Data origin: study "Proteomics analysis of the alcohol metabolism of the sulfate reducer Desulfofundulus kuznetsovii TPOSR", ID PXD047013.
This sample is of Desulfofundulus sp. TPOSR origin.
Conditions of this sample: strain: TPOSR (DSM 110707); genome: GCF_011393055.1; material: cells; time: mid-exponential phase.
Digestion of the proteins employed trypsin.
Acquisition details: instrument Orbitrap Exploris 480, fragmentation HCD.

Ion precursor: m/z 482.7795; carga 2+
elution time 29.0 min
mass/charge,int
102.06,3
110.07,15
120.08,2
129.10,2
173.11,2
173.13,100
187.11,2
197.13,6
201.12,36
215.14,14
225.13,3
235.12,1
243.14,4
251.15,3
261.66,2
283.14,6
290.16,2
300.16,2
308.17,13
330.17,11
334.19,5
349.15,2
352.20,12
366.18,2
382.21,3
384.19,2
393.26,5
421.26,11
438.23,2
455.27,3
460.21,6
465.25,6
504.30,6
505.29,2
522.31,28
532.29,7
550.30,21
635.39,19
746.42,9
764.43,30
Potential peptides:
1) SLELGLHPV: 99%
PTMs: none; Monoisotopic mass: 963.5389 Da; Error: +5.7 ppm; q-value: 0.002; From protein: GTP 3',8-cyclase (moaA, A0A1M6ACG8)
Fragment matches: a2 = 173.13 | b2 = 201.12 | y7 = 764.43 | y5 = 522.31 | y6 = 635.39 | H immonium = 110.07 | y2 = 215.14 | int. GLH = 308.17 | y3 = 352.20 | b3 = 330.17 | int. LGLH = 421.26 | y7-18 = 746.42 | y2-18 = 197.13 | y3-18 = 334.19 | int. LE = 243.14 | E immonium = 102.06 | int. LE-18 = 225.13 | int. LH = 251.15 | y5^2 = 261.66 | int. HP = 235.12